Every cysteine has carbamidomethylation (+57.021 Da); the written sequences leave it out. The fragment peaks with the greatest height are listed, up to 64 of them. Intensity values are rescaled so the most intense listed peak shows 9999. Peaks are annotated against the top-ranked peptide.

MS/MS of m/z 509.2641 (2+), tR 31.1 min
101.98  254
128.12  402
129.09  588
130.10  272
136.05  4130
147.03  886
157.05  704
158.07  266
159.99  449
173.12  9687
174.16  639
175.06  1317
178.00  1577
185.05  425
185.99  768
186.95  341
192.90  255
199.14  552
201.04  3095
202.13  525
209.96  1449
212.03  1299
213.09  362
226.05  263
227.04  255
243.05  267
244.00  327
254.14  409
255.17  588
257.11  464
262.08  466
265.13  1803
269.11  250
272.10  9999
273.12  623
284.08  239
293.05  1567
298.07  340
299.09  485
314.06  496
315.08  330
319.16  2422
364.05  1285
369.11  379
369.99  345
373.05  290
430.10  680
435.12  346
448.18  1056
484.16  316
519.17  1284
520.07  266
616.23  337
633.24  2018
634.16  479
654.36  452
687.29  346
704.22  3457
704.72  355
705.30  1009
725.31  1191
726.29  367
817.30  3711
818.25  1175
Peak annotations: 147.03 y1 | 262.08 y2 | 319.16 y3 | 448.18 y4 | 519.17 y5 | 633.24 y6 | 704.22 y7 | 817.30 y8 | 201.04 b2 | 314.06 b3 | 129.09 y1-H2O | 430.10 y4-H2O | 616.23 y6-NH3 | 687.29 y7-NH3 | 173.12 a2 | 520.07 y5 iso1 | 634.16 y6 iso1 | 818.25 y8 iso1
Peptide: SLLANAEGDK
Match probability: 0.99
Other possibilities: none
Chemical formula: C42H72N12O17 | Mass error: -0.2 ppm | Intensity explained: 44% | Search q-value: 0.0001 | Precursor neutral mass: 1016.514 Da

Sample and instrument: For digestion, trypsin was used. Spectra were acquired by HCD fragmentation. Fragment m/z values are accurate only to about 0.5.